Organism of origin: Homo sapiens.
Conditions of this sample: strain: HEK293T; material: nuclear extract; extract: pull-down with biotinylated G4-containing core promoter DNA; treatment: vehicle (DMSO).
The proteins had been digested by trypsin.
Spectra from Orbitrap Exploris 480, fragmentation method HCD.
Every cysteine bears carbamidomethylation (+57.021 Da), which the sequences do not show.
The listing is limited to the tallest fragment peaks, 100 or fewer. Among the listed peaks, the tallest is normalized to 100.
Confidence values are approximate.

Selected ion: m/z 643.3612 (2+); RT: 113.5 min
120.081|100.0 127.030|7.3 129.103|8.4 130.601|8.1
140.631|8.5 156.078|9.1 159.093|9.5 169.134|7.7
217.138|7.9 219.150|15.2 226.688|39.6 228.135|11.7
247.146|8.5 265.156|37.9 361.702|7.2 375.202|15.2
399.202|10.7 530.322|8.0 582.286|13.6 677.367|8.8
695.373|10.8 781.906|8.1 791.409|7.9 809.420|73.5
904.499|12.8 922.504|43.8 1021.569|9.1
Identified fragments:
120.08  F immonium
228.14  internal LN
247.15  y_2-H2O
265.16  y_2
582.29  b_5
677.37  b_6-H2O
695.37  b_6
791.41  b_7-H2O
809.42  b_7
904.50  b_8-H2O
922.50  b_8
1021.57  b_9
Best candidate: LHTETLNIVFV [firm, 99%]
PTMs: none
Theoretical neutral mass: 1284.7078 Da
Precursor error: +0.0 ppm
Share of listed intensity explained: 67%
Bonds covered: 5 of 10
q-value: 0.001
Observed mass: 1284.708 Da
Cleavage: one end was not made by the enzyme